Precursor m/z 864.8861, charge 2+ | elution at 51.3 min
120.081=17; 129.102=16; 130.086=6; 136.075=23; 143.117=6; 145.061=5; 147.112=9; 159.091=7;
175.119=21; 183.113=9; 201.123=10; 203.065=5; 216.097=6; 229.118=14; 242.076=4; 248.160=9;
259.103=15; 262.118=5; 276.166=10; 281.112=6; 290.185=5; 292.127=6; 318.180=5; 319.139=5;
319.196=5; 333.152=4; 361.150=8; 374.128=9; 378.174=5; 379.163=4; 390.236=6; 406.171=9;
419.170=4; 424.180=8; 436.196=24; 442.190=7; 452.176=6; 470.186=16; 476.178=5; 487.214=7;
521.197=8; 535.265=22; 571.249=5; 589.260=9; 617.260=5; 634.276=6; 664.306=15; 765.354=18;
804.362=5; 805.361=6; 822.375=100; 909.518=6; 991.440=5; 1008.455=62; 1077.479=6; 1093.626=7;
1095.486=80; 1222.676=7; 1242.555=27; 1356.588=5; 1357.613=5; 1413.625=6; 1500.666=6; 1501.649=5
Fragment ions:
m/z 120.081: immonium F
m/z 145.061: internal SG
m/z 159.091: immonium W
m/z 175.119: y1
m/z 201.123: a2
m/z 203.065: internal DS
m/z 229.118: b2
m/z 259.103: internal SGN
m/z 262.118: internal NF
m/z 276.166: y2
m/z 319.139: internal GNF
m/z 374.128: internal DSGN
m/z 406.171: internal SGNF
m/z 419.170: y3-NH3
m/z 436.196: y3
m/z 470.186: b5-NH3
m/z 487.214: b5
m/z 535.265: y4
m/z 617.260: b6-NH3
m/z 634.276: b6
m/z 664.306: y5
m/z 765.354: y6
m/z 804.362: y7-H2O
m/z 822.375: y7
m/z 1008.455: y8
m/z 1077.479: y9-H2O
m/z 1095.486: y9
m/z 1242.555: y10
m/z 1356.588: y11
m/z 1413.625: y12
Possible peptides:
1) LDSGNFSWGTEVC[Carbamidomethyl]TR (99%)
Elemental formula: C73H109N21O26S | Precursor mass error: +0.2 ppm | Intensity explained: 70% | Bond coverage: 13 of 14 | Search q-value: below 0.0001 | Source protein: 40S ribosomal protein S8 (PTTT1_LOCUS1845, A0A8J9SD94) | Protein positions: 60-74 | Species: Phaeodactylum tricornutum | Precursor neutral mass: 1727.758 Da | Order not fixed by the main ion series: L1-D2
Looks chimeric with: AGSYQEAIDKYLAATK [z=2] - y1 147.112, b3 216.097, y2 248.160, y3 319.196, b4 379.163, y4 390.236, y10 1093.626

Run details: Species of origin: Phaeodactylum tricornutum. The enzyme used for digestion was trypsin. Which instrument? Q Exactive Plus.